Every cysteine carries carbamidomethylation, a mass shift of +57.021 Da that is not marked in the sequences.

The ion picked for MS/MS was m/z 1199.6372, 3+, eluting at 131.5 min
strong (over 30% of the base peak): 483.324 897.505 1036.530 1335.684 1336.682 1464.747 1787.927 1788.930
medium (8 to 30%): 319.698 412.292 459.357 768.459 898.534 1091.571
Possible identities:
1. KAIVAGEVEPTKEQIDTPILEGLEGDQLAELYK: high, 90%
PTMs: none
Error: +0.7 ppm
Share of listed intensity explained: 86%
Protein match: Nucleosome assembly protein 1-like 1 (nap-1, Q19007)
Precursor neutral mass: 3595.890 Da
Residues the ladder does not order: K1-V4, G6-V8, P10-T17, P18-L20, G22-E24, G25-K33
Ion assignments: 897.51 is b9, 1036.53 is y9, 1788.93 is y16 iso1, 1336.68 is y12 iso1, 1335.68 is y12, 1787.93 is y16, 483.32 is b5, 1464.75 is y13, 412.29 is b4, 768.46 is b8

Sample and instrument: The sample analysed here came from Caenorhabditis elegans. Protein cleavage by trypsin. Tandem mass spectra were obtained on Q Exactive HF by means of HCD fragmentation.